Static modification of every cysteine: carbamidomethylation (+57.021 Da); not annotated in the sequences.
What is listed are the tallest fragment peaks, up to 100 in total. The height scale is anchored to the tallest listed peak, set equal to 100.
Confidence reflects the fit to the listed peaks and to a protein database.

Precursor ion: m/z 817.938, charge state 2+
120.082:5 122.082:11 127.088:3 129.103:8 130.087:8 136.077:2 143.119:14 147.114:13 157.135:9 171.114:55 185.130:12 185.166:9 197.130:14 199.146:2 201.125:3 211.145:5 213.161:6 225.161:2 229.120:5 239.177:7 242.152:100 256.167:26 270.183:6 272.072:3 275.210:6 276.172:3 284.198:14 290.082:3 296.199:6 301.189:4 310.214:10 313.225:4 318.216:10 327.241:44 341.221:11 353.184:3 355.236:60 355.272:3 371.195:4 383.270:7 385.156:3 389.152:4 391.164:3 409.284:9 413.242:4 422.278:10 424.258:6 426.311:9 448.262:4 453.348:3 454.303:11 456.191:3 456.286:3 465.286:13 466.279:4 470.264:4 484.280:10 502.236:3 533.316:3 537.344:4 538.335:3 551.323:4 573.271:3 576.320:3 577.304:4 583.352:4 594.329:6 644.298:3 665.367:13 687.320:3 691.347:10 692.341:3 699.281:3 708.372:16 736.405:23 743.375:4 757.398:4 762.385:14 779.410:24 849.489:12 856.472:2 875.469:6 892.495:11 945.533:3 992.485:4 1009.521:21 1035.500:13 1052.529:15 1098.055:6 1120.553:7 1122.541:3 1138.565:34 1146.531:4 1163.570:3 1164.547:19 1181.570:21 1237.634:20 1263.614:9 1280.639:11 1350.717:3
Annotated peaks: {"y1+": 147.114, "y2+": 318.216, "y3+": 465.286, "y4+": 594.329, "y5+": 708.372, "y6+": 779.410, "y7+": 892.495, "y8+": 1052.529, "y9+": 1181.570, "y10+": 1280.639, "b2+": 171.114, "b3+": 242.152, "b4+": 355.236, "b5+": 454.303, "b6+": 583.352, "b7+": 743.375, "b8+": 856.472, "y1-H2O+": 129.103, "y1-NH3+": 130.087, "y2-NH3+": 301.189, "y3-NH3+": 448.262, "y4-H2O+": 576.320, "y4-NH3+": 577.304, "y5-NH3+": 691.347, "y6-NH3+": 762.385, "y7-NH3+": 875.469, "y8-NH3+": 1035.500, "y9-NH3+": 1164.547, "y10-NH3+": 1263.614, "a2+": 143.119, "a4+": 327.241, "a5+": 426.311, "int. AL-CO": 157.135, "int. AL": 185.130, "int. LV-CO": 185.166, "int. VE-CO": 201.125, "int. LV": 213.161, "int. VE": 229.120, "int. AAL": 256.167, "int. EC-H2O": 272.072, "int. ALV": 284.198, "int. EC": 290.082, "int. VEC": 389.152, "int. NEF": 391.164, "int. ALVE": 413.242, "int. LVEC": 502.236, "imm(F)": 120.082}
Best hit: VAALVECIANEFK[Carbamyl]K (prob. 90%)
Modifications: carbamylation on K13
Elemental formula: C72H119N19O22S
Calculated mass: 1633.8498 Da
Matched intensity: 65%
Measured neutral mass: 1633.861 Da
Residues the ladder does not order: V1-A2

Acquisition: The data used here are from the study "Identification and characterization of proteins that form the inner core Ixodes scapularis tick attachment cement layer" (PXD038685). Species listed for the study: Ixodes scapularis and Oryctolagus cuniculus. Experimental condition: extract: urea protein extract, trypsin digest. Proteolytic enzyme: trypsin. Spectra from Q Exactive HF.